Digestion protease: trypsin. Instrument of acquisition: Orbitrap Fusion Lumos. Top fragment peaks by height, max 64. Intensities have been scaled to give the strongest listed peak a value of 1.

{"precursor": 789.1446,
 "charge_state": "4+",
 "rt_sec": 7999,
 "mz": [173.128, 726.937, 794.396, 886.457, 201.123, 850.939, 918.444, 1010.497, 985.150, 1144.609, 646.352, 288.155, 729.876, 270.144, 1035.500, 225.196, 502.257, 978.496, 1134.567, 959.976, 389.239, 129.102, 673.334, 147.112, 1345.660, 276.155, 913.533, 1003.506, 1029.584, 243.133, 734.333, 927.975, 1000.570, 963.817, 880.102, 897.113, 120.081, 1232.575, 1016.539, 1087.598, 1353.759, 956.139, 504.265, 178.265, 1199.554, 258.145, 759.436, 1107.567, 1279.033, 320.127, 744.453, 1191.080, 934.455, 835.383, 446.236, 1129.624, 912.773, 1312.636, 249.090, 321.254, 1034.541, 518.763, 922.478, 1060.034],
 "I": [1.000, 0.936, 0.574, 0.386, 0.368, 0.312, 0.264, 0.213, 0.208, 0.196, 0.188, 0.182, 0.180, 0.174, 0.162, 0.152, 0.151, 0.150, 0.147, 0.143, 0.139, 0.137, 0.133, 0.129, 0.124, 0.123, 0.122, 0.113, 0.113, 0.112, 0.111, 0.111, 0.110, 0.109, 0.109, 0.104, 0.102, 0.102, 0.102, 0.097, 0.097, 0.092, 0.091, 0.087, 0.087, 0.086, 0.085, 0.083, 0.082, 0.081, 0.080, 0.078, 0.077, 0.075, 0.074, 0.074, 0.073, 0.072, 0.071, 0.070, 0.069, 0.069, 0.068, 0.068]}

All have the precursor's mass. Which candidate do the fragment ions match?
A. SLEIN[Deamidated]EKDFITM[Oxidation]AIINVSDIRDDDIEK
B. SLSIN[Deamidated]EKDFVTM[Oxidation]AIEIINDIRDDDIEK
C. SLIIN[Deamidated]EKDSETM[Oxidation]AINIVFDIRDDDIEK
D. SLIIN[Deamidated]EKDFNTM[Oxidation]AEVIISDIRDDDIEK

B - SLSIN[Deamidated]EKDFVTM[Oxidation]AIEIINDIRDDDIEK. Matched b and y ions by option: 9 for A, 25 for B, 9 for C and 10 for D.

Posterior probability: 95%
Identified fragments: 173.128 = a2+, 794.396 = y13++, 886.457 = y15++, 201.123 = b2+, 850.939 = y14++, 918.444 = y23+++, 1010.497 = y17++, 985.150 = y25+++, 288.155 = b3+, 729.876 = y12++, 270.144 = b3-H2O+, 1035.500 = b9+, 502.257 = y8++, 978.496 = y17-CH4SO++, 1134.567 = b10+, 959.976 = y16++, 389.239 = y3+, 129.102 = y1-H2O+, 673.334 = y11++, 147.112 = y1+, 1345.660 = y11+, 276.155 = y2+, 1003.506 = y8+, 243.133 = int(IE), 927.975 = y16-CH4SO++, 880.102 = y22+++, 120.081 = imm(F), 1232.575 = y10+, 956.139 = y24+++, 504.265 = y4+, 258.145 = y2-H2O+, 320.127 = int(TM[Oxidation]A), 1191.080 = y20++, 249.090 = int(TM[Oxidation]), 1060.034 = y18++